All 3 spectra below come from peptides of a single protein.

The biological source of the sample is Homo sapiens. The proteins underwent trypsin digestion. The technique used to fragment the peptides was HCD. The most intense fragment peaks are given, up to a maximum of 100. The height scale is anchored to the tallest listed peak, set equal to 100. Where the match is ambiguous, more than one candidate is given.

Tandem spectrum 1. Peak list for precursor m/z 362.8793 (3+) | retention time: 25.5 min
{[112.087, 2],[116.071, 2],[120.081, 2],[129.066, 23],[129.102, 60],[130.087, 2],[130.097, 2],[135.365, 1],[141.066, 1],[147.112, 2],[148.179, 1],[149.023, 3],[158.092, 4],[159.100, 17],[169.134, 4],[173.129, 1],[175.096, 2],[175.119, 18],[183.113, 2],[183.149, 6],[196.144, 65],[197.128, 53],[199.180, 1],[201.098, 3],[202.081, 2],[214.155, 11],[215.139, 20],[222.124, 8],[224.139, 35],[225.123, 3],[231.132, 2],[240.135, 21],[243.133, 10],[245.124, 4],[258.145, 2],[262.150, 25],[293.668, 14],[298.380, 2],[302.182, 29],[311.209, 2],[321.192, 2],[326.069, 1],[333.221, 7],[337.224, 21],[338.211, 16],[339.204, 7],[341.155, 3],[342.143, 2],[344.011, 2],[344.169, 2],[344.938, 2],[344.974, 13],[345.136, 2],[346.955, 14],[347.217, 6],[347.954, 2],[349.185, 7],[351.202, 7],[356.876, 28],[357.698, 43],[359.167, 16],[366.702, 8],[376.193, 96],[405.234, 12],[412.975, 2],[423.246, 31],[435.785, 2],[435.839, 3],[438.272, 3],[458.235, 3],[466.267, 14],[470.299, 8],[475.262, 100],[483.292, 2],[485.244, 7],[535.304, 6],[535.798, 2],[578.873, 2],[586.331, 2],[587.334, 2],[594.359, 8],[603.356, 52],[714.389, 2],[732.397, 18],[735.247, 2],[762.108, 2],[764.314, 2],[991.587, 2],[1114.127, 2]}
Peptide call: QILEKVNSR
Certainty: 99%
Next best: nothing close
Annotated peaks:
mz,ion
112.087,imm(R-NH3)
158.092,y1-NH3
175.119,y1
202.081,internal NS
214.155,a2
215.139,internal LE-CO
224.139,b2-H2O
225.123,b2-NH3
240.135,internal EK-H2O
243.133,internal LE
245.124,y2-NH3
258.145,internal EK
262.150,y2
293.668,y5-NH3++
302.182,y5++
337.224,b3-H2O
338.211,b3-NH3
347.217,b6-H2O++
356.876,prec-H2O+++
357.698,y6-H2O++
359.167,y3-NH3
366.702,y6++
376.193,y3
423.246,y7++
458.235,y4-NH3
466.267,b4-H2O
470.299,internal LEKV
475.262,y4
586.331,y5-NH3
594.359,b5-H2O
603.356,y5
714.389,y6-H2O
732.397,y6

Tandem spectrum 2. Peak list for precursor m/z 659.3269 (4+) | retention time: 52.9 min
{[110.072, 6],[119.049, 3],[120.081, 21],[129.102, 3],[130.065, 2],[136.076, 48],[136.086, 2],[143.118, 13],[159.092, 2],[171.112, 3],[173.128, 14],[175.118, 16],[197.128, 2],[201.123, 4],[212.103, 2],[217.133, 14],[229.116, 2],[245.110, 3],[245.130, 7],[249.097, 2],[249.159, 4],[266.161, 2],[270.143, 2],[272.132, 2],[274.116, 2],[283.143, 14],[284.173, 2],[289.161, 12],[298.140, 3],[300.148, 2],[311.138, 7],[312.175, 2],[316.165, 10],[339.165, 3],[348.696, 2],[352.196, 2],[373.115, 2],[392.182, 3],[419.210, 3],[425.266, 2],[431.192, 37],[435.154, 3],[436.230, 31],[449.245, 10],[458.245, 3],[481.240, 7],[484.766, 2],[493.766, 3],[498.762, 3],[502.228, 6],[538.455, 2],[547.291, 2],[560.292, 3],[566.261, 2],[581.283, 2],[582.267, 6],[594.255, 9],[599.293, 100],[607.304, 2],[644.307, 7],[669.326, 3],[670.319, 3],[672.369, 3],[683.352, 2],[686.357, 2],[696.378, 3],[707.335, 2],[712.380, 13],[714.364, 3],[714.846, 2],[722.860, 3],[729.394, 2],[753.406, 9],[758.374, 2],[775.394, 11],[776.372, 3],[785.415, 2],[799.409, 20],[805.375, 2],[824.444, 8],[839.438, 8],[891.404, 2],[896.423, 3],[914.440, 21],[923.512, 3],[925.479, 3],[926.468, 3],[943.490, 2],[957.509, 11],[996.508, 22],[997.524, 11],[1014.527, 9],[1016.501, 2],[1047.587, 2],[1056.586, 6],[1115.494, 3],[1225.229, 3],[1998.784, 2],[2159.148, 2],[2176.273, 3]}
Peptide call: LTHEYLSVAPFADYLDSIYFNR
Certainty: 99%
Next best: nothing close
Annotated peaks:
mz,ion
110.072,imm(H)
120.081,imm(F)
136.076,imm(Y)
143.118,internal VA-CO
171.112,internal VA
173.128,internal LS-CO
175.118,y1
197.128,b2-H2O
201.123,internal LS
217.133,internal PF-CO
229.116,internal LD
245.130,internal PF
272.132,y2-NH3
283.143,internal YF-CO
289.161,y2
300.148,y4++
311.138,internal YF
316.165,internal APF
352.196,b3
392.182,internal DYL
419.210,y3-NH3
431.192,internal PFAD
436.230,y3
481.240,b4
498.762,b9-H2O++
547.291,b10-H2O++
581.283,y4-H2O
582.267,y4-NH3
594.255,internal PFADY
599.293,y4
644.307,b5
712.380,y5
722.860,b13++
799.409,y6
896.423,y7-H2O
914.440,y7
925.479,b8-H2O
943.490,b8
996.508,b9-H2O
1014.527,b9

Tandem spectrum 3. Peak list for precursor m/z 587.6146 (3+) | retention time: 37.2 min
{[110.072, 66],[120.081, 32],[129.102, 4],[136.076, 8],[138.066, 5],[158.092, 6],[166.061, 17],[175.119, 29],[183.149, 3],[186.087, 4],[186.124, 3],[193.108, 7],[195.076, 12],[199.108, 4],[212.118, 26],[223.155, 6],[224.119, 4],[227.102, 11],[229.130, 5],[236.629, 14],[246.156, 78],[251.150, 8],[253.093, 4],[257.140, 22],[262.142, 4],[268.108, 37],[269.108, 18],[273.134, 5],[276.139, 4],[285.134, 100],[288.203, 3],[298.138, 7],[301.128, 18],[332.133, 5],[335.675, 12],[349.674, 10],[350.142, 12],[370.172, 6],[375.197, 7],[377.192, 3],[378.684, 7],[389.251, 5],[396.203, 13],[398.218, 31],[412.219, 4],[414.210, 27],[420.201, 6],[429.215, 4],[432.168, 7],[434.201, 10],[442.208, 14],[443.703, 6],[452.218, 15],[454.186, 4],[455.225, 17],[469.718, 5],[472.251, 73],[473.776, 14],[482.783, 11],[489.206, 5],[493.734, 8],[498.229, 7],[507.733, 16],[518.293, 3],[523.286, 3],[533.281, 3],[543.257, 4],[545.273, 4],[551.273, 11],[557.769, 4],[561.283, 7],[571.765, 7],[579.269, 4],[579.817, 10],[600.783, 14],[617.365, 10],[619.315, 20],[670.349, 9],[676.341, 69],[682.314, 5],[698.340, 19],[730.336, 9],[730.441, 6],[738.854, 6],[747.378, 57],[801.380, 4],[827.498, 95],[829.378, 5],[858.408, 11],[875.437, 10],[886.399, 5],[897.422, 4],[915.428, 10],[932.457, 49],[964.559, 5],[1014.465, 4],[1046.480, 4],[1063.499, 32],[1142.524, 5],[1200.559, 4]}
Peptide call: FHIYHMGQAGFPEAR
Certainty: 99%
Next best: nothing close
Annotated peaks:
mz,ion
110.072,imm(H)
120.081,imm(F)
136.076,imm(Y)
158.092,y1-NH3
175.119,y1
186.087,internal GQ
199.108,internal PE-CO
223.155,internal HI-CO
227.102,internal PE
229.130,y2-NH3
236.629,y4++
246.156,y2
251.150,internal HI
257.140,a2
269.108,internal HM
273.134,internal YH-CO
285.134,b2
298.138,internal PEA
301.128,internal YH
349.674,b5++
375.197,y3
398.218,b3
414.210,internal HIY
429.215,y8-H2O++
432.168,internal YHM
443.703,b7++
454.186,internal HMGQ
455.225,y4-NH3
472.251,y4
507.733,b8++
543.257,b9++
551.273,internal HIYH
561.283,b4
571.765,b10++
600.783,y11++
619.315,y5
670.349,a5
676.341,y6
682.314,y12++
698.340,b5
730.336,y13-NH3++
738.854,y13++
747.378,y7
801.380,a6
829.378,b6
858.408,y8-NH3
875.437,y8
886.399,b7
915.428,y9-NH3
932.457,y9
1014.465,b8
1046.480,y10-NH3
1063.499,y10
1142.524,b10
1200.559,y11

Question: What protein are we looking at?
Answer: G protein-coupled receptor kinase 6 (GRK6, P43250).

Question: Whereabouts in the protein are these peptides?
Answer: LTHEYLSVAPFADYLDSIYFNR (148-169), QILEKVNSR (236-244), FHIYHMGQAGFPEAR (273-287).

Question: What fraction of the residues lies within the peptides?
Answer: The sequence coverage is 46 of 576 residues, equal to 8%.